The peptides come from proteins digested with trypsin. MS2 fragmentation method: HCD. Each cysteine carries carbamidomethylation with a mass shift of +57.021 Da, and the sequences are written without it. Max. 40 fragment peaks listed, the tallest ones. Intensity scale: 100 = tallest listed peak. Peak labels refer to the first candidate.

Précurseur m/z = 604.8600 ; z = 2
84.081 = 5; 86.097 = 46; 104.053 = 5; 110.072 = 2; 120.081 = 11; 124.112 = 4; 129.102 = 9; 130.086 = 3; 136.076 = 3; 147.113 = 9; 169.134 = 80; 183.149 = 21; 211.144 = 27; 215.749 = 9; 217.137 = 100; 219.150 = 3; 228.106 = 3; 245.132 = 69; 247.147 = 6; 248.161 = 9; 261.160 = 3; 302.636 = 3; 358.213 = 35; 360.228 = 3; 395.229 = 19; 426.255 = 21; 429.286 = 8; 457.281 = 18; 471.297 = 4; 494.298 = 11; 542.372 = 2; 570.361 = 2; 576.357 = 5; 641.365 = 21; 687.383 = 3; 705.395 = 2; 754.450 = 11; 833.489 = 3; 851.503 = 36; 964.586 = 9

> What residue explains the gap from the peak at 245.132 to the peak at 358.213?
Spacing 113.081 -> leucine or isoleucine (L/I), residue mass 113.084.

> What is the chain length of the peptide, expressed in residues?
It has 10 residues.

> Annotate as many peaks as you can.
147.113 -> y1 +K, 248.161 -> y2 +T, 395.229 -> y3 +F, 494.298 -> y4 +V, 641.365 -> y5 +F, 754.450 -> y6 +L, 851.503 -> y7 +P, 426.255 -> y7(2+), 964.586 -> y8 +L, 245.132 -> b2 +LM, 358.213 -> b3 +L, 129.102 -> y1-18, 130.086 -> y1-17, 833.489 -> y7-18, 217.137 -> a2, 183.149 -> int LP-28, 211.144 -> int LP, 261.160 -> int LF, 360.228 -> int LFV, 457.281 -> int PLFV, 471.297 -> int LPLF, 705.395 -> int PLFVFT, 84.081 -> imm K-17, 86.097 -> imm L/I, 104.053 -> imm M, 120.081 -> imm F

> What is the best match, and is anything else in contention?
LMLPLFVFTK
Conf.: 0.99
Next best: n/a

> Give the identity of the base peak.
Identity of m/z 217.137: a2 - the first 2 residues (LM), charge 1+, minus CO.

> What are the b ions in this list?
b2 and b3.

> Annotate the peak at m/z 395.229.
That's y3 at m/z 395.229, in other words the last 3 residues (FTK), charge 1+.

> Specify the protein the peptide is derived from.
Betaine aldehyde dehydrogenase (EmuJ_000904200, A0A068YA49), residues 189 to 198.